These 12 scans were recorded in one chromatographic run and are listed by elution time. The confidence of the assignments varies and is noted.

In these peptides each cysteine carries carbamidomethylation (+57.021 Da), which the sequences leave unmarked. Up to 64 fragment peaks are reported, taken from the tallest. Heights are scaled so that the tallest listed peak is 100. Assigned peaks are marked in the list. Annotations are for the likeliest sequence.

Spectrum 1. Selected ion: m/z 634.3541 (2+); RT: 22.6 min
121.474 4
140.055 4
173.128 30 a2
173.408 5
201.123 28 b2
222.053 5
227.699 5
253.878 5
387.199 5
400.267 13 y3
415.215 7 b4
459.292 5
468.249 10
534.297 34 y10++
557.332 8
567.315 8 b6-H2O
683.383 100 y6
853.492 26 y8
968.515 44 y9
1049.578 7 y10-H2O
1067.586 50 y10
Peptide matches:
  TVVDGLPADKPR, very likely, 90%

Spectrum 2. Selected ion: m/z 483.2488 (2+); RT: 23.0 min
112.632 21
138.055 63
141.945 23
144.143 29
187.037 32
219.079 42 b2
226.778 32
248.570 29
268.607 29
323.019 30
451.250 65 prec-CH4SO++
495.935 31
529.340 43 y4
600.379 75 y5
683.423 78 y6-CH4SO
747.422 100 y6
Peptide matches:
  AM[+15.9949]M[+15.9949]ALQLR, very likely, 90%

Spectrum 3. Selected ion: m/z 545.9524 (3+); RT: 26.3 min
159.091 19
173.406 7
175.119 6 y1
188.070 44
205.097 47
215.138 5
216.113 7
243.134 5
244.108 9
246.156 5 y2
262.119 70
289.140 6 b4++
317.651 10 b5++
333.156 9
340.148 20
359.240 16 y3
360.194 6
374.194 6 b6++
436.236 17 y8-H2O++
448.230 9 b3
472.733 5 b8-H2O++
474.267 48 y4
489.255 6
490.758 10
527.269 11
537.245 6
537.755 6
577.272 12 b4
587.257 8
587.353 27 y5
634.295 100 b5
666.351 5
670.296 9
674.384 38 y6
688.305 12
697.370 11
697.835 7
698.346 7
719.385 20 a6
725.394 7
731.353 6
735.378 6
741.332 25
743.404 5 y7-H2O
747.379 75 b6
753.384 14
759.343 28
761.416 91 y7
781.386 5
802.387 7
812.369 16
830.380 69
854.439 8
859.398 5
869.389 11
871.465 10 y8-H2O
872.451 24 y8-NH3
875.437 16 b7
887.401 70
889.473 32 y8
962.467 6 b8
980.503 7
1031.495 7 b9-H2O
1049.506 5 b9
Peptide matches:
  RYQEGIQSSIDLAR, near certain, 99%

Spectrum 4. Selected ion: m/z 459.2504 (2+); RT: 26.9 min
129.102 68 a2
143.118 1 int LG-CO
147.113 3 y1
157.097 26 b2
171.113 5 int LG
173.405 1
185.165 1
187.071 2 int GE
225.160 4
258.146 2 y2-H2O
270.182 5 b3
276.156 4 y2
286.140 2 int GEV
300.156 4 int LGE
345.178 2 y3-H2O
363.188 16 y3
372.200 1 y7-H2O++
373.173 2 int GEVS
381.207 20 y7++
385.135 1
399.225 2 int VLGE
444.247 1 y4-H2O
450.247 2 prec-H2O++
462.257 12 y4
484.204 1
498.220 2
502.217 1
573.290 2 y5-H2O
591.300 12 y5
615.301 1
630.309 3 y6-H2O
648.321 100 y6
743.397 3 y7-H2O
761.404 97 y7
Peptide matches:
  GVLGEVSEK, near certain, 99%

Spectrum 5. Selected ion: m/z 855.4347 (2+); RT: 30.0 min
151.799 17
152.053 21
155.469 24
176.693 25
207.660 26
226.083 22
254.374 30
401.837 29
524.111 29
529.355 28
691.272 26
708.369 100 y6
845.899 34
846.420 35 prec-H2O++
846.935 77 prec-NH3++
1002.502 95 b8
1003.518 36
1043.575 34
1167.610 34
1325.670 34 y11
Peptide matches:
  LRDQQVFDSEAVFR, toss-up, 60%

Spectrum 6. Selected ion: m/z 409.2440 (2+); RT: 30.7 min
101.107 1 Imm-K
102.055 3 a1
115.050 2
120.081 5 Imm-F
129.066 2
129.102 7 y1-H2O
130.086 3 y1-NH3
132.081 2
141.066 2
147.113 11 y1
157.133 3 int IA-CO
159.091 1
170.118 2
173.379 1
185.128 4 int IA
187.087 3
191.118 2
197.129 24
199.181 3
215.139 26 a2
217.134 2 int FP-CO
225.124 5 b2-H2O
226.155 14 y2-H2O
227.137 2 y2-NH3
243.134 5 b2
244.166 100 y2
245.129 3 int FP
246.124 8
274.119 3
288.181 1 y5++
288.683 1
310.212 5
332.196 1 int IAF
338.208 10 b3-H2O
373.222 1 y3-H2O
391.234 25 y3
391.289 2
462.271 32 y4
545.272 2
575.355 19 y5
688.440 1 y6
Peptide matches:
  ELIAFPK, near certain, 99%

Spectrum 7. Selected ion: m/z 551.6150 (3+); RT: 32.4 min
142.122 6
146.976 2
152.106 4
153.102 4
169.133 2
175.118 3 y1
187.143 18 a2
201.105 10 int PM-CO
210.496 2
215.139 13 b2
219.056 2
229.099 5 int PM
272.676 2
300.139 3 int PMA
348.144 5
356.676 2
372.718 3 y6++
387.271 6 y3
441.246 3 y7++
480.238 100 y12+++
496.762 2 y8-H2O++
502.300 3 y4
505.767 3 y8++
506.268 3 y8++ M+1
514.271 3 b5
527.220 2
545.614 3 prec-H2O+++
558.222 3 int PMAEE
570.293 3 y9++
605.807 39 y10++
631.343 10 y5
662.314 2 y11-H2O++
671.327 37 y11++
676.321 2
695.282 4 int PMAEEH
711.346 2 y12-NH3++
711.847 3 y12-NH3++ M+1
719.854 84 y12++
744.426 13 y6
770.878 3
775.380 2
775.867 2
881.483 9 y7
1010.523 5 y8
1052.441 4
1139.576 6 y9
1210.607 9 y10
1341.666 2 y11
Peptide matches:
  LTPMAEEHLEDVLR, near certain, 99%

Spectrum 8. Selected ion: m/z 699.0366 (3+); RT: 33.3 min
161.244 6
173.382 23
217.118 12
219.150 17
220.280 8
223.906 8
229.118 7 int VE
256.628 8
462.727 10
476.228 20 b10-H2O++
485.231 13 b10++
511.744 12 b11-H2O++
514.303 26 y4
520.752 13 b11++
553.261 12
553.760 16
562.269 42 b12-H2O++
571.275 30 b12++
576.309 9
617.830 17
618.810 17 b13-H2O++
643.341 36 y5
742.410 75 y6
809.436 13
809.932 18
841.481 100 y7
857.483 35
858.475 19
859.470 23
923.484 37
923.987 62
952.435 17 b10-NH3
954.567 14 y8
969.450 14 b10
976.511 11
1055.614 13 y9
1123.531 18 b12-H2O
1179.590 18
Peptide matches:
  QTGGHGQFGVATIVVEPLER, very likely, 90%

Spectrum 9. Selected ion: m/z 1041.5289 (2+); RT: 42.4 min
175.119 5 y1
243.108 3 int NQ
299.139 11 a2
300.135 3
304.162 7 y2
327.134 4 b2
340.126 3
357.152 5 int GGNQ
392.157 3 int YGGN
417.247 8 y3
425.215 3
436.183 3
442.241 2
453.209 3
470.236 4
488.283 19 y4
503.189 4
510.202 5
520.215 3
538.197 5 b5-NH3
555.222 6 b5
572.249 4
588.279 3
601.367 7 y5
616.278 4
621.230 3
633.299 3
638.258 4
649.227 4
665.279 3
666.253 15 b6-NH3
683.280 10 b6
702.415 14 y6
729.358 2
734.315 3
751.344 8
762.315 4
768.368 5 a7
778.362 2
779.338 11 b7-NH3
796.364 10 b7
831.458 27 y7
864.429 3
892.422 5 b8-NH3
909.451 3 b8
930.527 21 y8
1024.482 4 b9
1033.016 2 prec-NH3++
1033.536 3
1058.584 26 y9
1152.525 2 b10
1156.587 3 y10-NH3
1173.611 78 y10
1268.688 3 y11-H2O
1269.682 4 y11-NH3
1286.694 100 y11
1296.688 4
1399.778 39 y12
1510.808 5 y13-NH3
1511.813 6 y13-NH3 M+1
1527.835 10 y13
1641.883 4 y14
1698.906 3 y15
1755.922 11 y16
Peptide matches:
  YYGGNQIIDQVETLAIER, near certain, 99%

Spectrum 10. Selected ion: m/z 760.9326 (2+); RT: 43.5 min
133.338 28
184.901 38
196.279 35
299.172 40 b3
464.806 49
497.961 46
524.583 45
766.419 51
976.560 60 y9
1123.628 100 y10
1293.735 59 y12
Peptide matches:
  VQAVFVNIFGGITR, very likely, 90%

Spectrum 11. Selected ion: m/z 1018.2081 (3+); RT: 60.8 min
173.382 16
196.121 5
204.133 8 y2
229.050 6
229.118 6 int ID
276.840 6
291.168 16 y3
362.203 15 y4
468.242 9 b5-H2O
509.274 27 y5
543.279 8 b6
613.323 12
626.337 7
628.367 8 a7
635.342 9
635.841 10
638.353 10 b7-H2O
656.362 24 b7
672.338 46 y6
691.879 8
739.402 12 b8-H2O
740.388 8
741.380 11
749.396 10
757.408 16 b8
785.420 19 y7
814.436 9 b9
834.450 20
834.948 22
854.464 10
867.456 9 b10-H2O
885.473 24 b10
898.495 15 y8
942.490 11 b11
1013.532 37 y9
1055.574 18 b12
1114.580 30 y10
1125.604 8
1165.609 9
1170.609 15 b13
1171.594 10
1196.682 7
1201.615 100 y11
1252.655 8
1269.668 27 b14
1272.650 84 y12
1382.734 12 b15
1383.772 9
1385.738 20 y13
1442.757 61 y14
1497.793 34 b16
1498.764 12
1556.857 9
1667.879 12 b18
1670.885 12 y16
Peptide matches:
  AALTEGLTGAGIDVIDLGLASTDLLYFASGK, near certain, 99%

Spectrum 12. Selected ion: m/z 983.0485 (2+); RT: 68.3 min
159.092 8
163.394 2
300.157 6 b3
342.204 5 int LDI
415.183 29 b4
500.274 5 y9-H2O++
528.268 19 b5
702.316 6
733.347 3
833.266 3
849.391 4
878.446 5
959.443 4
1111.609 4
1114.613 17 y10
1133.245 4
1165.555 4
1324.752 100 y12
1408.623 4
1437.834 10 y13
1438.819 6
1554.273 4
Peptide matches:
  DALDIIPLPSSLEEALLR, very likely, 90%

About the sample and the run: The sample is from Ferrimicrobium acidiphilum DSM 19497. Cells lysed in 1% SDS with sonication, reduced with TCEP, alkylated with iodoacetamide, chloroform-methanol precipitated, trypsin digested, SepPak cleaned, basic reverse phase fractionated into 12 fractions; nano C18 LC on Orbitrap Fusion, DDA HCD. Recorded for this sample: strain: DSM 19497; material: cells. Digestion: trypsin. Acquisition: HCD on Orbitrap Fusion.